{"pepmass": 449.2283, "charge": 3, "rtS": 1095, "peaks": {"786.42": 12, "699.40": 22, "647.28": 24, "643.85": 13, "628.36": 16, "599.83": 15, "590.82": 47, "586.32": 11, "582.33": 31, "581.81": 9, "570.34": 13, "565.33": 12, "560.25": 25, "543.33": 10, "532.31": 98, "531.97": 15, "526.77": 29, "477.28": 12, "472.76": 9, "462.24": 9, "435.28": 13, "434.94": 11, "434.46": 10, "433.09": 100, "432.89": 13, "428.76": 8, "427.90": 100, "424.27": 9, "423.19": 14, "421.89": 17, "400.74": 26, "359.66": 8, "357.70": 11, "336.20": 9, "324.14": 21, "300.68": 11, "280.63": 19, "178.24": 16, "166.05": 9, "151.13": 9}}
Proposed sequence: ARLTWASHEKM[Oxidation] 99%
Modifications: oxidation on M11 | Elemental formula: C58H92N18O17S | Precursor mass error: +1.6 ppm | Bond coverage: 6 of 10 | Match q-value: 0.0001 | Protein match: Protein S100-A9 (S100A9, P06702) | Residues: 84-94 | Species: Homo sapiens | Neutral mass: 1344.663 Da | Order taken from the database: A1-W5
Annotation: y1 at 166.05, y4^2+ at 280.63, y5^2+ at 324.14, y6^2+ at 359.66, y3 at 423.19, b4-H2O at 424.27, parent-CH4SO^3+ at 427.90, b8^2+ at 462.24, b9^2+ at 526.77, y4 at 560.25, b10-H2O^2+ at 581.81, b10^2+ at 590.82, b5 at 628.36, y5 at 647.28, b6 at 699.40, b7 at 786.42

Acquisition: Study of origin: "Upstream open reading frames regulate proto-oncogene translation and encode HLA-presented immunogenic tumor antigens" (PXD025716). Biological source: Homo sapiens. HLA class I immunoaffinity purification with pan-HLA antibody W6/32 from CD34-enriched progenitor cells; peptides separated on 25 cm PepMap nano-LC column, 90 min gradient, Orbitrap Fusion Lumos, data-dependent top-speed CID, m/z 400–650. Recorded for this sample: material: CD34-enriched hematopoietic progenitor cells from mobilized blood; clinical group: benign (no hematological malignancy); extract: HLA class I peptides (W6/32 immunoaffinity); method: nano-LC-MS/MS, Orbitrap Fusion Lumos, CID, positive. Measurement was carried out with no protease digestion. MS/MS fragmentation: CID.